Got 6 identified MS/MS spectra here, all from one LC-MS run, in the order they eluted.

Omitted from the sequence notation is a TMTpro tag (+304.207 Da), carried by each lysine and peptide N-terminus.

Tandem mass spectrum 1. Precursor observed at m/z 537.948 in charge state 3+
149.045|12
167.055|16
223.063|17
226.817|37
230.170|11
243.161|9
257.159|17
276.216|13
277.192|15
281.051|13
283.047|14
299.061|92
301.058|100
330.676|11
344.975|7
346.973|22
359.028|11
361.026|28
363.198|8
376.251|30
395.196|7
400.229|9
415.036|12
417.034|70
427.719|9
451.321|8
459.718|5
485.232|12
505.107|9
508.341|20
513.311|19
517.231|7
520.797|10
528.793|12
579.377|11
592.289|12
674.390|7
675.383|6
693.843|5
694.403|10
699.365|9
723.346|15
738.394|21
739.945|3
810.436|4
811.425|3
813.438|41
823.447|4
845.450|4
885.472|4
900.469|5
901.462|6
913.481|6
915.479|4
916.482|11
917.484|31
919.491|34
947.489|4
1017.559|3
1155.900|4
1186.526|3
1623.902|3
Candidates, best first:
1) AHM[Oxidation]EEDAGK (prob. 99%)
Modified residues: oxidation on M3 | Calculated monoisotopic mass: 1610.8220 Da | Protein match: Aspartyl/glutamyl-tRNA(Asn/Gln) amidotransferase subunit B (gatB, P61341) | Protein positions: 124-132
Peak identities:
257.159: b2^2
330.676: b3^2
376.251: b1
395.196: b4^2
451.321: y1
459.718: b5^2
508.341: y2
513.311: b2
517.231: b6^2
579.377: y3
694.403: y4
823.447: y5

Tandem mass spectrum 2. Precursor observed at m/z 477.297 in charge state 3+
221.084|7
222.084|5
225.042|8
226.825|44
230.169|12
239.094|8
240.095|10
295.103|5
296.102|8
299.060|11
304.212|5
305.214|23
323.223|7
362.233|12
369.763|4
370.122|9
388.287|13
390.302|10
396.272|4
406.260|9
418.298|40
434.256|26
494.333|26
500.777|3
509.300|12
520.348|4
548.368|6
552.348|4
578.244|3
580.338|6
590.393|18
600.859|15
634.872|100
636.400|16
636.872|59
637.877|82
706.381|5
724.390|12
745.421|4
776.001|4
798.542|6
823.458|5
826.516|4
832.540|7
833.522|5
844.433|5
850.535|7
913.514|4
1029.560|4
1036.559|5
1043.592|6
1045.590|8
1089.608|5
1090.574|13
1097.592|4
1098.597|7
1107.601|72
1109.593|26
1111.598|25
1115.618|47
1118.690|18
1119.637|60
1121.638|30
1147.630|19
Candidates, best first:
1) GFAGSVKR (prob. 90%)
Modified residues: only the fixed ones | Calculated monoisotopic mass: 1428.8698 Da | Protein match: Large ribosomal subunit protein uL3 (rplC, Q6MJ15) | Protein positions: 132-139
Peak identities:
304.212: y2^2
305.214: cleaved tag
362.233: b1
509.300: b2
552.348: a3
580.338: b3
590.393: y2-17
706.381: b5-18
724.390: b5
823.458: b6
850.535: y5

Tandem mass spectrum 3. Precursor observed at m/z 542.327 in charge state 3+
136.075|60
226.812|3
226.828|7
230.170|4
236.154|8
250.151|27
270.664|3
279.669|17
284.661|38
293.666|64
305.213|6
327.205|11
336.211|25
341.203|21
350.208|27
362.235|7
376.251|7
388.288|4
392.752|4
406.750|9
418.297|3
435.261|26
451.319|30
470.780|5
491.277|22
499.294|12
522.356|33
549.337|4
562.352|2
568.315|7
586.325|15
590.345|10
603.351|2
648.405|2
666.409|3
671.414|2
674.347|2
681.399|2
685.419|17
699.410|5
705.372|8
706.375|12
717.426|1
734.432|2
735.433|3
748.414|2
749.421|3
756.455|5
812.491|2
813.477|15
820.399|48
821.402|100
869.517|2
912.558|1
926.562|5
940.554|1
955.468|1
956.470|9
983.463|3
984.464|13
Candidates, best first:
1) GHSLLGAYAK (prob. 99%)
Modified residues: only the fixed ones | Calculated monoisotopic mass: 1623.9594 Da | Protein match: Putative siderophore biosynthesis protein IucC (iucC, Q6MMQ2) | Protein positions: 384-393
Peak identities:
136.075: immonium Y
250.151: b2^2
284.661: b3-18^2
293.666: b3^2
305.213: cleaved tag
341.203: b4-18^2
350.208: b4^2
362.235: b1
406.750: b5^2
435.261: b6^2
451.319: y1
470.780: b7^2
499.294: b2
522.356: y2
568.315: b3-18
586.325: b3
671.414: a4
681.399: b4-18
685.419: y3
699.410: b4
756.455: y4
812.491: b5
813.477: y5
869.517: b6
912.558: a7
926.562: y6
940.554: b7

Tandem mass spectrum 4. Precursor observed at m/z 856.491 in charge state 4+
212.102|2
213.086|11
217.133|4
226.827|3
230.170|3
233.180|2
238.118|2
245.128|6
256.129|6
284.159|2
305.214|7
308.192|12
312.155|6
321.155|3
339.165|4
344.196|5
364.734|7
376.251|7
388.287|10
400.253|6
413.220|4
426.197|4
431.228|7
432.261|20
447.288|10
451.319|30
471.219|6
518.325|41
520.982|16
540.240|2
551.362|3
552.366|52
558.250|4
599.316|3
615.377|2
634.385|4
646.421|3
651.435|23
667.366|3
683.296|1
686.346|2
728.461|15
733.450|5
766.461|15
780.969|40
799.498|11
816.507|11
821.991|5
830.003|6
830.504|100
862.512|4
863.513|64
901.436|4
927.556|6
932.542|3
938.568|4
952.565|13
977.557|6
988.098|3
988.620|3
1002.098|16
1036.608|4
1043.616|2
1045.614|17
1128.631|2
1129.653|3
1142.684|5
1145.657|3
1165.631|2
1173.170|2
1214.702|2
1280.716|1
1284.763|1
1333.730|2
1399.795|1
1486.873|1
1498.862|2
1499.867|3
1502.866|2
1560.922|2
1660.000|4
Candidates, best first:
1) AAAPIAQSNKVPFVSPASTNPDVTK (prob. 99%)
Modified residues: only the fixed ones | Calculated monoisotopic mass: 3421.9391 Da | Protein match: Branched-chain amino acid ABC transporter, amino acid-binding protein (Bd3385, Q6MHZ9) | Protein positions: 107-131
Peak identities:
212.102: int(NP)
213.086: int(PD)
217.133: int(PF-28)
238.118: int(SPA-18)
245.128: int(PF)
256.129: int(SPA)
284.159: int(VSP)
305.214: cleaved tag
312.155: int(PDV)
344.196: int(VPF)
376.251: b1
426.197: int(NPDV)
431.228: int(PFVS)
432.261: y5^2
447.288: b2
451.319: y1
471.219: int(PASTN)
518.325: b3
552.366: y2
599.316: int(PFVSPA)
615.377: b4
634.385: int(SNK)
646.421: int(NKV)
651.435: y3
667.366: y10^2
728.461: b5
733.450: int(SNKV)
766.461: y4
780.969: b10^2
799.498: b6
821.991: b11-17^2
830.504: b11^2
863.513: y5
927.556: b7
952.565: b13^2
977.557: y6
1002.098: b14^2
1036.608: b15-18^2
1045.614: b15^2
1128.631: b9
1129.653: b17^2
1165.631: y8
1173.170: b18^2
1214.702: b19-18^2
1280.716: b20^2
1333.730: y10
1560.922: b10
1660.000: b11

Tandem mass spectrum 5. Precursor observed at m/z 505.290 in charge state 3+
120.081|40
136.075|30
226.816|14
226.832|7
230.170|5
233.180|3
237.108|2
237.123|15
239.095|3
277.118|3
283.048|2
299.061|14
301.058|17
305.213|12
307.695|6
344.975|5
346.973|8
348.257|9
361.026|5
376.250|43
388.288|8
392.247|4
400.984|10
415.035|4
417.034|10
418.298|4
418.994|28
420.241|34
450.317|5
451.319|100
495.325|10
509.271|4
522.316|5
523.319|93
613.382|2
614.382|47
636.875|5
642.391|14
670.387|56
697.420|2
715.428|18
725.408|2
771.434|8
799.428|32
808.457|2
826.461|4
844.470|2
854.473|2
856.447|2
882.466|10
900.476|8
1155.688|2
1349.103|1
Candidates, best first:
1) AFFETYK (prob. 99%)
Modified residues: only the fixed ones | Calculated monoisotopic mass: 1512.8474 Da | Protein match: dTDP-glucose 4,6-dehydratase (rmlB, Q6MLY4) | Protein positions: 174-180
Peak identities:
120.081: immonium F
136.075: immonium Y
277.118: int(FE)
305.213: cleaved tag
307.695: y2^2
348.257: a1
376.250: b1
451.319: y1
495.325: a2
523.319: b2
614.382: y2
642.391: a3
670.387: b3
697.420: y3-18
715.428: y3
771.434: a4
799.428: b4
826.461: y4-18
844.470: y4
882.466: b5-18
900.476: b5

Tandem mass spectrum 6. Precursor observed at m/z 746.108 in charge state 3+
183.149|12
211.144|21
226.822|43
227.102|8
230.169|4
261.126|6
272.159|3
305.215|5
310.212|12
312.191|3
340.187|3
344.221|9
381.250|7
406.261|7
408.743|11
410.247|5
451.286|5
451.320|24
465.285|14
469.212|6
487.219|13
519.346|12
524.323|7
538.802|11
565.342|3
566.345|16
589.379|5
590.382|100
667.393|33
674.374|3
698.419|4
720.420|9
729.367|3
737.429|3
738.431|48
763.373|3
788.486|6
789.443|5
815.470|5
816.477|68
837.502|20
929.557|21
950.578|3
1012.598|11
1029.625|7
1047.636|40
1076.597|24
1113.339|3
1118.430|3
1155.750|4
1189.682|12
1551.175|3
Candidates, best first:
1) TLAPEIM[Oxidation]IPLVATDK (prob. 99%)
Modified residues: oxidation on M7 | Calculated monoisotopic mass: 2235.3045 Da | Protein match: Pyruvate, phosphate dikinase (ppdK, Q6MNT6) | Protein positions: 724-738
Peak identities:
183.149: int(IP-28)
211.144: int(IP)
227.102: int(PE)
261.126: int(IM[Oxidation])
272.159: int(VAT)
305.215: cleaved tag
310.212: int(PLV)
340.187: int(PEI)
381.250: int(PLVA)
406.261: b1
410.247: y5-18^2
451.320: y1
487.219: int(PEIM[Oxidation])
519.346: b2
524.323: y7^2
566.345: y2
590.382: b3
667.393: y3
720.420: y4-18
738.431: y4
788.486: a5
816.477: b5
837.502: y5
929.557: b6
950.578: y6
1012.598: b7-64
1029.625: y7-18
1047.636: y7
1076.597: b7
1189.682: b8

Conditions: Sample species: Bdellovibrio bacteriovorus HD100. Experimental condition: strain: HD100 and K-12 MG1655; material: cell pellet; genotype: wild type; medium: Ca/HEPES buffer. Proteins were cut into peptides with trypsin. Instrument = Orbitrap Fusion Lumos.